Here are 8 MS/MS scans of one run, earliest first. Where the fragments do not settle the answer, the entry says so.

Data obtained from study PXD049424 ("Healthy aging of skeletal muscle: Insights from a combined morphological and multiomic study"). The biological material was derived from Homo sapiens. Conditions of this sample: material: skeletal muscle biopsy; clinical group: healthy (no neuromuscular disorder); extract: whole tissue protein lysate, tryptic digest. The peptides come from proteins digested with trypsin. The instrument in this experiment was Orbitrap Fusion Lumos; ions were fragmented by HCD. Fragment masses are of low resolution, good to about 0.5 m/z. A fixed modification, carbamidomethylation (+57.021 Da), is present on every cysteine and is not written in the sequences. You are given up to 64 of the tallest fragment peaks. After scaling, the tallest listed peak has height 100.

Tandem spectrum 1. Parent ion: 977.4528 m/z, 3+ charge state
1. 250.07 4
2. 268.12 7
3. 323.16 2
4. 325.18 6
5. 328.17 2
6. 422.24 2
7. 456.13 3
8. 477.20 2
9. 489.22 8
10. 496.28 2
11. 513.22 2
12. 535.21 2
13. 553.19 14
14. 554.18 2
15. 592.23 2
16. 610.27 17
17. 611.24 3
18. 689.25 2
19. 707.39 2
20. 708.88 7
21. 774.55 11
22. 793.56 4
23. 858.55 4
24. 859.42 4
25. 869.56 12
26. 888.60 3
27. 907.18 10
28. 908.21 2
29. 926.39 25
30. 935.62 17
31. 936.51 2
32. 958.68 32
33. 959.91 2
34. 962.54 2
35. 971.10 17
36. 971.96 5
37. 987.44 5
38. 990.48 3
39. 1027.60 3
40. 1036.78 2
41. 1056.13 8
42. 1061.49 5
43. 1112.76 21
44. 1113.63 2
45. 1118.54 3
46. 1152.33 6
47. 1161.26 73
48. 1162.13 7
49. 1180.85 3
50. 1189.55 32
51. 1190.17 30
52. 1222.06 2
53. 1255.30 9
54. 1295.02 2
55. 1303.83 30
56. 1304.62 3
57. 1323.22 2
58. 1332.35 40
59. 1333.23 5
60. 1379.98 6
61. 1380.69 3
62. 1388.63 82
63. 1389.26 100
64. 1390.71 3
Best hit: GPP[Oxidation]GPMGPP[Oxidation]GLAGPP[Oxidation]GESGREGAP[Oxidation]GAEGSP[Oxidation]GR (75%); else something else (25%)
Measured neutral mass: 2929.337 Da
Ions assigned:
1. 250.07 4 <b3-H2O>
2. 268.12 7 <b3>
3. 323.16 2 <?>
4. 325.18 6 <b4>
5. 328.17 2 <y3-NH3>
6. 422.24 2 <b5>
7. 456.13 3 <?>
8. 477.20 2 <?>
9. 489.22 8 <y5>
10. 496.28 2 <?>
11. 513.22 2 <?>
12. 535.21 2 <?>
13. 553.19 14 <b6>
14. 554.18 2 <b6 M+1>
15. 592.23 2 <?>
16. 610.27 17 <b7>
17. 611.24 3 <b7 M+1>
18. 689.25 2 <?>
19. 707.39 2 <b8>
20. 708.88 7 <y15²⁺>
21. 774.55 11 <y25³⁺>
22. 793.56 4 <?>
23. 858.55 4 <y18²⁺>
24. 859.42 4 <?>
25. 869.56 12 <y28³⁺>
26. 888.60 3 <y29³⁺>
27. 907.18 10 <y19²⁺>
28. 908.21 2 <?>
29. 926.39 25 <y30³⁺ or y20-H2O²⁺>
30. 935.62 17 <y20²⁺>
31. 936.51 2 <?>
32. 958.68 32 <y31³⁺>
33. 959.91 2 <?>
34. 962.54 2 <?>
35. 971.10 17 <y21²⁺>
36. 971.96 5 <?>
37. 987.44 5 <y11>
38. 990.48 3 <b11>
39. 1027.60 3 <?>
40. 1036.78 2 <?>
41. 1056.13 8 <y23²⁺>
42. 1061.49 5 <b12>
43. 1112.76 21 <y24²⁺ or b25-H2O²⁺>
44. 1113.63 2 <?>
45. 1118.54 3 <b13>
46. 1152.33 6 <?>
47. 1161.26 73 <y25²⁺>
48. 1162.13 7 <?>
49. 1180.85 3 <?>
50. 1189.55 32 <y26²⁺>
51. 1190.17 30 <?>
52. 1222.06 2 <?>
53. 1255.30 9 <y27²⁺>
54. 1295.02 2 <?>
55. 1303.83 30 <y28²⁺>
56. 1304.62 3 <?>
57. 1323.22 2 <?>
58. 1332.35 40 <y29²⁺>
59. 1333.23 5 <?>
60. 1379.98 6 <?>
61. 1380.69 3 <?>
62. 1388.63 82 <y30²⁺>
63. 1389.26 100 <?>
64. 1390.71 3 <?>

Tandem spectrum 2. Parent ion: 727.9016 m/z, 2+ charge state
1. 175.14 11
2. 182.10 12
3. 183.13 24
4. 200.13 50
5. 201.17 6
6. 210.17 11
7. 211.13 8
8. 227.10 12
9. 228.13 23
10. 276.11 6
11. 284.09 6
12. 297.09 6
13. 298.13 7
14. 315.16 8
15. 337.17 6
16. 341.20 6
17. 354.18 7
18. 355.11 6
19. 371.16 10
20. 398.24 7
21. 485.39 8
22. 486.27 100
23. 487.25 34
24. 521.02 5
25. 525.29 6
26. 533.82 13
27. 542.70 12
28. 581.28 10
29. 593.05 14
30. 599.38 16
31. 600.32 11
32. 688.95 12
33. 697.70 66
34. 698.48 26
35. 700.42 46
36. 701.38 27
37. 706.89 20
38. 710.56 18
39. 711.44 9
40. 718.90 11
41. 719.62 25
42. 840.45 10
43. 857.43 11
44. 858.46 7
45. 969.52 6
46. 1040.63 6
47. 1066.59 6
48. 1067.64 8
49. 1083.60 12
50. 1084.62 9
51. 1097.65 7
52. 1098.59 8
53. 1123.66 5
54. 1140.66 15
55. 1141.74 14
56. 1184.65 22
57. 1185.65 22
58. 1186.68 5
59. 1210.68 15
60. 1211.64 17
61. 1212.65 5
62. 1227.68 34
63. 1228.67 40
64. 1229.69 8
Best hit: QVSGPER[Deamidated]TIPITR (90%)
Elemental formula: C62H107N19O21; Error: -0.2 ppm; Intensity explained: 48%; Protein match: Alpha-crystallin B chain (CRYAB, P02511); Residues: 151-163; Taxon: Homo sapiens; Measured neutral mass: 1453.789 Da; Order not fixed by the main ion series: Q1-V2, P5-E6, P10-I11
Ions assigned:
1. 175.14 11 <y1>
2. 182.10 12 <?>
3. 183.13 24 <?>
4. 200.13 50 <a2>
5. 201.17 6 <?>
6. 210.17 11 <b2-H2O>
7. 211.13 8 <?>
8. 227.10 12 <?>
9. 228.13 23 <b2>
10. 276.11 6 <y2>
11. 284.09 6 <?>
12. 297.09 6 <b3-H2O>
13. 298.13 7 <b3-NH3>
14. 315.16 8 <b3>
15. 337.17 6 <?>
16. 341.20 6 <?>
17. 354.18 7 <b4-H2O>
18. 355.11 6 <?>
19. 371.16 10 <y3-H2O>
20. 398.24 7 <?>
21. 485.39 8 <?>
22. 486.27 100 <y4>
23. 487.25 34 <y4 M+1>
24. 521.02 5 <?>
25. 525.29 6 <?>
26. 533.82 13 <?>
27. 542.70 12 <?>
28. 581.28 10 <?>
29. 593.05 14 <?>
30. 599.38 16 <y5>
31. 600.32 11 <?>
32. 688.95 12 <?>
33. 697.70 66 <?>
34. 698.48 26 <?>
35. 700.42 46 <y6>
36. 701.38 27 <y6 M+1>
37. 706.89 20 <?>
38. 710.56 18 <?>
39. 711.44 9 <?>
40. 718.90 11 <p-H2O²⁺>
41. 719.62 25 <?>
42. 840.45 10 <y7-NH3>
43. 857.43 11 <y7>
44. 858.46 7 <y7 M+1>
45. 969.52 6 <?>
46. 1040.63 6 <?>
47. 1066.59 6 <?>
48. 1067.64 8 <?>
49. 1083.60 12 <y9>
50. 1084.62 9 <y9 M+1>
51. 1097.65 7 <?>
52. 1098.59 8 <?>
53. 1123.66 5 <y10-NH3>
54. 1140.66 15 <y10>
55. 1141.74 14 <?>
56. 1184.65 22 <?>
57. 1185.65 22 <?>
58. 1186.68 5 <?>
59. 1210.68 15 <y11-NH3>
60. 1211.64 17 <?>
61. 1212.65 5 <?>
62. 1227.68 34 <y11>
63. 1228.67 40 <?>
64. 1229.69 8 <?>

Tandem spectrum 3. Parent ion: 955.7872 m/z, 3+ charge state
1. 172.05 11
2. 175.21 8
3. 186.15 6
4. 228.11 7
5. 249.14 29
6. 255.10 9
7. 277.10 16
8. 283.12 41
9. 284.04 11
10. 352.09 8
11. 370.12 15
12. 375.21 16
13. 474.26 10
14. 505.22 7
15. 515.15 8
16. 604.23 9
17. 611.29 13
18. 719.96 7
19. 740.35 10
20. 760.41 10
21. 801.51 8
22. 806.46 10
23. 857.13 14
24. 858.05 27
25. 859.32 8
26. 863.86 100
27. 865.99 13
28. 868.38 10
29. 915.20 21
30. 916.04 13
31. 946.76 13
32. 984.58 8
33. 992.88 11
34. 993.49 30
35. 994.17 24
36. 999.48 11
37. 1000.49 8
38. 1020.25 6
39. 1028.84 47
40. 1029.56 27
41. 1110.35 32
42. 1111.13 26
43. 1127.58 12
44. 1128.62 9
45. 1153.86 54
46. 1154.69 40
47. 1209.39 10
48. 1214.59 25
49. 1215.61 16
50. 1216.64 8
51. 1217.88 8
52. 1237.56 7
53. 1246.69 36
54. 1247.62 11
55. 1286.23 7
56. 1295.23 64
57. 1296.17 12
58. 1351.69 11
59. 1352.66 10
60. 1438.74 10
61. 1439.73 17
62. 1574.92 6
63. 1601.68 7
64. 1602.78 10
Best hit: FEPGQSYAGVVQ[Deamidated]YSHSQMQEHVSLR (55%); else FEPGQSYAGVVQYSHSQ[Deamidated]MQEHVSLR (20%); else something else (25%)
Same sequence; the site is what is uncertain.
Measured neutral mass: 2864.340 Da
Ions assigned (top candidate):
1. 172.05 11 <?>
2. 175.21 8 <y1>
3. 186.15 6 <?>
4. 228.11 7 <?>
5. 249.14 29 <a2>
6. 255.10 9 <?>
7. 277.10 16 <b2>
8. 283.12 41 <?>
9. 284.04 11 <?>
10. 352.09 8 <?>
11. 370.12 15 <?>
12. 375.21 16 <y3>
13. 474.26 10 <y4>
14. 505.22 7 <?>
15. 515.15 8 <?>
16. 604.23 9 <?>
17. 611.29 13 <y5>
18. 719.96 7 <y12²⁺>
19. 740.35 10 <y6>
20. 760.41 10 <?>
21. 801.51 8 <y13²⁺>
22. 806.46 10 <?>
23. 857.13 14 <?>
24. 858.05 27 <?>
25. 859.32 8 <?>
26. 863.86 100 <y23³⁺>
27. 865.99 13 <y14²⁺>
28. 868.38 10 <y7>
29. 915.20 21 <?>
30. 916.04 13 <?>
31. 946.76 13 <?>
32. 984.58 8 <y17-H2O²⁺>
33. 992.88 11 <?>
34. 993.49 30 <y17²⁺>
35. 994.17 24 <?>
36. 999.48 11 <y8 or b18²⁺>
37. 1000.49 8 <?>
38. 1020.25 6 <y18-H2O²⁺>
39. 1028.84 47 <y18²⁺>
40. 1029.56 27 <?>
41. 1110.35 32 <y19²⁺>
42. 1111.13 26 <?>
43. 1127.58 12 <y9>
44. 1128.62 9 <y9 M+1>
45. 1153.86 54 <y20²⁺>
46. 1154.69 40 <?>
47. 1209.39 10 <?>
48. 1214.59 25 <y10>
49. 1215.61 16 <y10 M+1>
50. 1216.64 8 <?>
51. 1217.88 8 <?>
52. 1237.56 7 <?>
53. 1246.69 36 <y22²⁺>
54. 1247.62 11 <?>
55. 1286.23 7 <y23-H2O²⁺>
56. 1295.23 64 <y23²⁺>
57. 1296.17 12 <?>
58. 1351.69 11 <y11>
59. 1352.66 10 <y11 M+1>
60. 1438.74 10 <y12>
61. 1439.73 17 <?>
62. 1574.92 6 <?>
63. 1601.68 7 <y13>
64. 1602.78 10 <?>

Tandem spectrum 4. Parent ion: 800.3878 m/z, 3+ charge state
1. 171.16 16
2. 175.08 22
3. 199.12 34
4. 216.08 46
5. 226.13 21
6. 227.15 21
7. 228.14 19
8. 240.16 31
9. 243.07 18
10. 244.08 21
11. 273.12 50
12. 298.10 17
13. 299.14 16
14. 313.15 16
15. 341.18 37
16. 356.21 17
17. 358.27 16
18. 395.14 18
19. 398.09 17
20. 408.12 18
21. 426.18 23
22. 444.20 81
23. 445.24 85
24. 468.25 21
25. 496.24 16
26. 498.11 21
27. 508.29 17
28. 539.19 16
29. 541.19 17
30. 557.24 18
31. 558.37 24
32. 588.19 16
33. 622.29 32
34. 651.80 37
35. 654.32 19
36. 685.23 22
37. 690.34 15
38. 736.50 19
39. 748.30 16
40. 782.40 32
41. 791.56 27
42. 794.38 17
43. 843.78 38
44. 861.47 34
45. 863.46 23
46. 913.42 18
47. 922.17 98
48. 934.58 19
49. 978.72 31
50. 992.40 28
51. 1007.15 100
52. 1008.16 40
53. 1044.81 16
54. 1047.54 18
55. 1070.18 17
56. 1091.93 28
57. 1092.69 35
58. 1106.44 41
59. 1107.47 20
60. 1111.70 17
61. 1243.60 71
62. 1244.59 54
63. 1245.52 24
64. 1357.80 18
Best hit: TNGLGIGVNESIHNMGNGLSEER with an M+1 precursor (99%)
Elemental formula: C97H160N32O37S; Intensity explained: 41%; Protein match: Palmdelphin (PALMD, Q9NP74); Residues: 291-313; Taxon: Homo sapiens; Measured neutral mass: 2398.142 Da (M+1 peak); Order not fixed by the main ion series: T1-N2, G7-V8, N9-I12, G16-N17, G18-E22
Ions assigned:
1. 171.16 16 <?>
2. 175.08 22 <y1>
3. 199.12 34 <?>
4. 216.08 46 <b2>
5. 226.13 21 <?>
6. 227.15 21 <?>
7. 228.14 19 <?>
8. 240.16 31 <?>
9. 243.07 18 <?>
10. 244.08 21 <?>
11. 273.12 50 <b3>
12. 298.10 17 <?>
13. 299.14 16 <?>
14. 313.15 16 <?>
15. 341.18 37 <?>
16. 356.21 17 <?>
17. 358.27 16 <?>
18. 395.14 18 <?>
19. 398.09 17 <?>
20. 408.12 18 <?>
21. 426.18 23 <b5-NH3>
22. 444.20 81 <?>
23. 445.24 85 <?>
24. 468.25 21 <?>
25. 496.24 16 <?>
26. 498.11 21 <?>
27. 508.29 17 <?>
28. 539.19 16 <b6-NH3>
29. 541.19 17 <?>
30. 557.24 18 <?>
31. 558.37 24 <?>
32. 588.19 16 <?>
33. 622.29 32 <y11²⁺>
34. 651.80 37 <?>
35. 654.32 19 <?>
36. 685.23 22 <?>
37. 690.34 15 <y6>
38. 736.50 19 <?>
39. 748.30 16 <?>
40. 782.40 32 <?>
41. 791.56 27 <?>
42. 794.38 17 <p-H2O³⁺>
43. 843.78 38 <y15²⁺>
44. 861.47 34 <y8>
45. 863.46 23 <?>
46. 913.42 18 <?>
47. 922.17 98 <y17²⁺>
48. 934.58 19 <?>
49. 978.72 31 <y18²⁺>
50. 992.40 28 <y9>
51. 1007.15 100 <y19²⁺>
52. 1008.16 40 <?>
53. 1044.81 16 <?>
54. 1047.54 18 <?>
55. 1070.18 17 <?>
56. 1091.93 28 <y21²⁺>
57. 1092.69 35 <?>
58. 1106.44 41 <y10>
59. 1107.47 20 <y10 M+1>
60. 1111.70 17 <?>
61. 1243.60 71 <y11>
62. 1244.59 54 <y11 M+1>
63. 1245.52 24 <?>
64. 1357.80 18 <?>

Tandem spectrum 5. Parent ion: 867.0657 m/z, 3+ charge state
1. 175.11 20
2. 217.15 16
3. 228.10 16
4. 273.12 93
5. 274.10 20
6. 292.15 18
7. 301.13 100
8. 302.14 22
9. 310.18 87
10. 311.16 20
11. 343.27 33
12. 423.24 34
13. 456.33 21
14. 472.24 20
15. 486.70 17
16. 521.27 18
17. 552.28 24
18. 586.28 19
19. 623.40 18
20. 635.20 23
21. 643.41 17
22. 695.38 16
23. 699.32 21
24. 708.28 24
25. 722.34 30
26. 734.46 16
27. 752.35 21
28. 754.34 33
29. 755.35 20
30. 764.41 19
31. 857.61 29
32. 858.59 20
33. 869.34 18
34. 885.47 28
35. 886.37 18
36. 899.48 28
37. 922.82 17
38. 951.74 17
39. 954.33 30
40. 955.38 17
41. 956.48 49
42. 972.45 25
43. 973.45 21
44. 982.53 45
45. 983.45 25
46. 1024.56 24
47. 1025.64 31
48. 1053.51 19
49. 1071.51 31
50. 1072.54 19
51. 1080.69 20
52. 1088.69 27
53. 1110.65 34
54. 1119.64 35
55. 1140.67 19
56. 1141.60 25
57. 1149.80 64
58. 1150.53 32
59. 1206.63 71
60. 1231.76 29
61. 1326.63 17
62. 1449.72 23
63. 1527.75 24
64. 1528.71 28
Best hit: HYGYNSYSVSNSEKDIMAEIYK with an M+1 precursor (90%)
Elemental formula: C115H168N28O39S; Intensity explained: 56%; Protein match: Cathepsin B (CTSB, P07858); Residues: 224-245; Taxon: Homo sapiens; Measured neutral mass: 2598.175 Da (M+1 peak); Order not fixed by the main ion series: H1-Y2, G3-Y4, S10-N11, S12-E13, D15-I16, Y21-K22
Ions assigned:
1. 175.11 20 <?>
2. 217.15 16 <?>
3. 228.10 16 <?>
4. 273.12 93 <a2>
5. 274.10 20 <?>
6. 292.15 18 <y2-H2O>
7. 301.13 100 <b2>
8. 302.14 22 <?>
9. 310.18 87 <y2>
10. 311.16 20 <?>
11. 343.27 33 <?>
12. 423.24 34 <y3>
13. 456.33 21 <?>
14. 472.24 20 <?>
15. 486.70 17 <b8²⁺>
16. 521.27 18 <b4>
17. 552.28 24 <y4>
18. 586.28 19 <?>
19. 623.40 18 <y5>
20. 635.20 23 <b5>
21. 643.41 17 <?>
22. 695.38 16 <?>
23. 699.32 21 <?>
24. 708.28 24 <?>
25. 722.34 30 <b6>
26. 734.46 16 <?>
27. 752.35 21 <?>
28. 754.34 33 <y6>
29. 755.35 20 <y6 M+1>
30. 764.41 19 <y13²⁺>
31. 857.61 29 <y15²⁺ or b15-H2O²⁺>
32. 858.59 20 <?>
33. 869.34 18 <?>
34. 885.47 28 <b7>
35. 886.37 18 <b7 M+1>
36. 899.48 28 <?>
37. 922.82 17 <b16²⁺>
38. 951.74 17 <?>
39. 954.33 30 <b8-H2O>
40. 955.38 17 <?>
41. 956.48 49 <?>
42. 972.45 25 <b8>
43. 973.45 21 <?>
44. 982.53 45 <y8>
45. 983.45 25 <y8 M+1>
46. 1024.56 24 <?>
47. 1025.64 31 <?>
48. 1053.51 19 <b9-H2O>
49. 1071.51 31 <b9>
50. 1072.54 19 <b9 M+1>
51. 1080.69 20 <?>
52. 1088.69 27 <b19²⁺>
53. 1110.65 34 <y9>
54. 1119.64 35 <?>
55. 1140.67 19 <?>
56. 1141.60 25 <?>
57. 1149.80 64 <y20²⁺>
58. 1150.53 32 <?>
59. 1206.63 71 <?>
60. 1231.76 29 <?>
61. 1326.63 17 <y11>
62. 1449.72 23 <?>
63. 1527.75 24 <y13>
64. 1528.71 28 <y13 M+1>

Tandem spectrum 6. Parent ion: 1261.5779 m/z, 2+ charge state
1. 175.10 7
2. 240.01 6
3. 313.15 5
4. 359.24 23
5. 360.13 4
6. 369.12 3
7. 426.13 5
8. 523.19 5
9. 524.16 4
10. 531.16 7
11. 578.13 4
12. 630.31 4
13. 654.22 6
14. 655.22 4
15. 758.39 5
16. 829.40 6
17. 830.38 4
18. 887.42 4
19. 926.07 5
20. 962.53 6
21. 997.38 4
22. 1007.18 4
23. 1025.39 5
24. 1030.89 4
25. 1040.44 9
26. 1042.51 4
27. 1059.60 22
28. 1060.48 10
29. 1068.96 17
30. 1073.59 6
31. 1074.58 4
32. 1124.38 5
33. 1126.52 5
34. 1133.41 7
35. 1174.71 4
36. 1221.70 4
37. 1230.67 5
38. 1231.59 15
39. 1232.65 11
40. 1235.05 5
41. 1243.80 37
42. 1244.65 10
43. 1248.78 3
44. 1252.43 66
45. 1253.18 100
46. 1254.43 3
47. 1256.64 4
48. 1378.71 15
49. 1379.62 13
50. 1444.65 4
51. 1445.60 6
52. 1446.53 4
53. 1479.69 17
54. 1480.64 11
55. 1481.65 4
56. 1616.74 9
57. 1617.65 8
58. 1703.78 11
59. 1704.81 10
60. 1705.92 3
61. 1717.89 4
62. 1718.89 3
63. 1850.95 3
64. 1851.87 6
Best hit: QQEGPMFSHTFGDTEAQVGDALR with an M+1 precursor (99%)
Elemental formula: C107H161N31O38S; Intensity explained: 59%; Protein match: Obscurin (OBSCN, Q5VST9); Residues: 4894-4916; Taxon: Homo sapiens; Measured neutral mass: 2521.141 Da (M+1 peak); Order not fixed by the main ion series: Q1-E3, P5-M6, G12-D13, T14-E15, G19-D20, A21-L22
Ions assigned:
1. 175.10 7 <y1>
2. 240.01 6 <b2-NH3>
3. 313.15 5 <?>
4. 359.24 23 <y3>
5. 360.13 4 <y3 M+1>
6. 369.12 3 <b3-NH3>
7. 426.13 5 <b4-NH3>
8. 523.19 5 <b5-NH3>
9. 524.16 4 <?>
10. 531.16 7 <y5>
11. 578.13 4 <?>
12. 630.31 4 <y6>
13. 654.22 6 <b6-NH3>
14. 655.22 4 <?>
15. 758.39 5 <y7>
16. 829.40 6 <y8>
17. 830.38 4 <y8 M+1>
18. 887.42 4 <b8-H2O>
19. 926.07 5 <y17²⁺>
20. 962.53 6 <?>
21. 997.38 4 <?>
22. 1007.18 4 <?>
23. 1025.39 5 <b9-NH3>
24. 1030.89 4 <?>
25. 1040.44 9 <y19²⁺>
26. 1042.51 4 <?>
27. 1059.60 22 <y10>
28. 1060.48 10 <y10 M+1>
29. 1068.96 17 <y20²⁺>
30. 1073.59 6 <?>
31. 1074.58 4 <?>
32. 1124.38 5 <?>
33. 1126.52 5 <b10-NH3>
34. 1133.41 7 <?>
35. 1174.71 4 <?>
36. 1221.70 4 <?>
37. 1230.67 5 <?>
38. 1231.59 15 <y12>
39. 1232.65 11 <y12 M+1>
40. 1235.05 5 <?>
41. 1243.80 37 <?>
42. 1244.65 10 <?>
43. 1248.78 3 <?>
44. 1252.43 66 <p-H2O²⁺>
45. 1253.18 100 <?>
46. 1254.43 3 <?>
47. 1256.64 4 <?>
48. 1378.71 15 <y13>
49. 1379.62 13 <y13 M+1>
50. 1444.65 4 <b13-H2O>
51. 1445.60 6 <b13-NH3>
52. 1446.53 4 <b13-NH3 M+1>
53. 1479.69 17 <y14>
54. 1480.64 11 <y14 M+1>
55. 1481.65 4 <?>
56. 1616.74 9 <y15>
57. 1617.65 8 <y15 M+1>
58. 1703.78 11 <y16>
59. 1704.81 10 <y16 M+1>
60. 1705.92 3 <?>
61. 1717.89 4 <?>
62. 1718.89 3 <?>
63. 1850.95 3 <y17>
64. 1851.87 6 <?>

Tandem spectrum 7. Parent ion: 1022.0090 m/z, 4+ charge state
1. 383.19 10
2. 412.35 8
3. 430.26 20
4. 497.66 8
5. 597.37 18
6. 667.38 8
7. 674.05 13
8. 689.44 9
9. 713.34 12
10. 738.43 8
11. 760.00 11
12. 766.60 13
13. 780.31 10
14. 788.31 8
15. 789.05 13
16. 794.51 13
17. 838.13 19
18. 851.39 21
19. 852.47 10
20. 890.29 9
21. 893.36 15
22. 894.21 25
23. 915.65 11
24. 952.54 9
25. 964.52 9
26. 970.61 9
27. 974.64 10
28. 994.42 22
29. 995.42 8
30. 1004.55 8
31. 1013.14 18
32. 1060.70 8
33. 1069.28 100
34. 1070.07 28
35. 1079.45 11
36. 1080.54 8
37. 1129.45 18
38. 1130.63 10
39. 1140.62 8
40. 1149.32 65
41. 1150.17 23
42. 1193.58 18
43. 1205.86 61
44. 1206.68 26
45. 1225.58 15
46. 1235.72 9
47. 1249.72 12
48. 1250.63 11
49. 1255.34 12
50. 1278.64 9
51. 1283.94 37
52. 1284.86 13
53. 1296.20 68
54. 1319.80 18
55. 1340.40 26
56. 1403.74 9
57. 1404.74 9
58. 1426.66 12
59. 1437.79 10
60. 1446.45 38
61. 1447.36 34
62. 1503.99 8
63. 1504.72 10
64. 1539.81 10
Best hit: KAPDAGGCLHADPDLGVLCPTGCQLQEALLQQERPIR with an M+1 precursor (45%); else KAPDAGGCLHADPDLGVLCPTGCQLQ[Deamidated]EALLQQERPIR (10%); else KAPDAGGCLHADPDLGVLCPTGCQLQEALLQ[Deamidated]QERPIR (10%); else KAPDAGGCLHADPDLGVLCPTGCQ[Deamidated]LQEALLQQERPIR (10%); else something else (25%)
Measured neutral mass: 4084.007 Da (M+1 peak)
Ions assigned (top candidate):
1. 383.19 10 <?>
2. 412.35 8 <b4>
3. 430.26 20 <?>
4. 497.66 8 <?>
5. 597.37 18 <b7 or b12²⁺>
6. 667.38 8 <?>
7. 674.05 13 <?>
8. 689.44 9 <?>
9. 713.34 12 <y18³⁺>
10. 738.43 8 <?>
11. 760.00 11 <b15²⁺>
12. 766.60 13 <y19³⁺>
13. 780.31 10 <?>
14. 788.31 8 <?>
15. 789.05 13 <?>
16. 794.51 13 <?>
17. 838.13 19 <b17²⁺>
18. 851.39 21 <?>
19. 852.47 10 <?>
20. 890.29 9 <?>
21. 893.36 15 <?>
22. 894.21 25 <?>
23. 915.65 11 <?>
24. 952.54 9 <?>
25. 964.52 9 <?>
26. 970.61 9 <?>
27. 974.64 10 <b19²⁺>
28. 994.42 22 <?>
29. 995.42 8 <?>
30. 1004.55 8 <?>
31. 1013.14 18 <?>
32. 1060.70 8 <?>
33. 1069.28 100 <y18²⁺>
34. 1070.07 28 <?>
35. 1079.45 11 <?>
36. 1080.54 8 <?>
37. 1129.45 18 <?>
38. 1130.63 10 <?>
39. 1140.62 8 <?>
40. 1149.32 65 <y19²⁺>
41. 1150.17 23 <?>
42. 1193.58 18 <b12>
43. 1205.86 61 <y20²⁺>
44. 1206.68 26 <?>
45. 1225.58 15 <?>
46. 1235.72 9 <?>
47. 1249.72 12 <?>
48. 1250.63 11 <?>
49. 1255.34 12 <y21²⁺>
50. 1278.64 9 <?>
51. 1283.94 37 <y22²⁺>
52. 1284.86 13 <?>
53. 1296.20 68 <?>
54. 1319.80 18 <?>
55. 1340.40 26 <y23²⁺>
56. 1403.74 9 <?>
57. 1404.74 9 <?>
58. 1426.66 12 <?>
59. 1437.79 10 <?>
60. 1446.45 38 <y25²⁺>
61. 1447.36 34 <?>
62. 1503.99 8 <y26²⁺>
63. 1504.72 10 <?>
64. 1539.81 10 <?>

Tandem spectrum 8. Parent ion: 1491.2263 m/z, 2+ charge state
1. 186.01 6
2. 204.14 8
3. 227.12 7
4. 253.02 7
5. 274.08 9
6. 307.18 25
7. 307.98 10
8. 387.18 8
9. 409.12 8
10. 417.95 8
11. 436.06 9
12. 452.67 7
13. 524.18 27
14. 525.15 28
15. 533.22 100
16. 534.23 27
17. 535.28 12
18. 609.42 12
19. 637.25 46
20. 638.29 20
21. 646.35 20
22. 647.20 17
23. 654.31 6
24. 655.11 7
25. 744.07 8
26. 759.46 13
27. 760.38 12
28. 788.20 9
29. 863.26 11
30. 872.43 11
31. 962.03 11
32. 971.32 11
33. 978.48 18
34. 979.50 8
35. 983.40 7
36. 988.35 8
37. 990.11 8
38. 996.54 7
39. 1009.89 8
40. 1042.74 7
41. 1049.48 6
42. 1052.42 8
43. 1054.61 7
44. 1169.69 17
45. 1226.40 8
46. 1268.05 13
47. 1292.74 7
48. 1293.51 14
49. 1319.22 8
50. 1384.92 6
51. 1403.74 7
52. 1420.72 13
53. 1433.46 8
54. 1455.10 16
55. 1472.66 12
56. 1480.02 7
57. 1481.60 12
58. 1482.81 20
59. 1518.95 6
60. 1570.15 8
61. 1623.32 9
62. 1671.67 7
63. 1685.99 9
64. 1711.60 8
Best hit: DGVHDIPEDAQLETAENSSVIIIPECK with an M+2 precursor (90%); else DGVHDIPEDAQ[Deamidated]LETAENSSVIIIPECK with an M+1 precursor (10%)
A deamidated peptide is hard to tell from a heavier isotope of the unmodified one.
Elemental formula: C126H203N33O48S; Intensity explained: 47%; Protein match: Titin (TTN, Q8WZ42); Residues: 16783-16809; Taxon: Homo sapiens; Measured neutral mass: 2980.438 Da (M+2 peak); Order not fixed by the main ion series: D1-H4, P7-E8, Q11-S19, C26-K27
Ions assigned (top candidate):
1. 186.01 6 <?>
2. 204.14 8 <?>
3. 227.12 7 <?>
4. 253.02 7 <?>
5. 274.08 9 <?>
6. 307.18 25 <y2>
7. 307.98 10 <?>
8. 387.18 8 <?>
9. 409.12 8 <b4>
10. 417.95 8 <?>
11. 436.06 9 <y3>
12. 452.67 7 <?>
13. 524.18 27 <b5>
14. 525.15 28 <?>
15. 533.22 100 <y4>
16. 534.23 27 <y4 M+1>
17. 535.28 12 <?>
18. 609.42 12 <a6>
19. 637.25 46 <b6>
20. 638.29 20 <b6 M+1>
21. 646.35 20 <y5>
22. 647.20 17 <?>
23. 654.31 6 <?>
24. 655.11 7 <?>
25. 744.07 8 <?>
26. 759.46 13 <y6>
27. 760.38 12 <?>
28. 788.20 9 <?>
29. 863.26 11 <b8>
30. 872.43 11 <y7>
31. 962.03 11 <?>
32. 971.32 11 <y8>
33. 978.48 18 <b9>
34. 979.50 8 <b9 M+1>
35. 983.40 7 <?>
36. 988.35 8 <?>
37. 990.11 8 <?>
38. 996.54 7 <?>
39. 1009.89 8 <?>
40. 1042.74 7 <?>
41. 1049.48 6 <b10>
42. 1052.42 8 <?>
43. 1054.61 7 <b20²⁺>
44. 1169.69 17 <?>
45. 1226.40 8 <?>
46. 1268.05 13 <?>
47. 1292.74 7 <?>
48. 1293.51 14 <?>
49. 1319.22 8 <?>
50. 1384.92 6 <?>
51. 1403.74 7 <?>
52. 1420.72 13 <?>
53. 1433.46 8 <?>
54. 1455.10 16 <?>
55. 1472.66 12 <?>
56. 1480.02 7 <?>
57. 1481.60 12 <?>
58. 1482.81 20 <?>
59. 1518.95 6 <?>
60. 1570.15 8 <?>
61. 1623.32 9 <?>
62. 1671.67 7 <y15-H2O>
63. 1685.99 9 <?>
64. 1711.60 8 <?>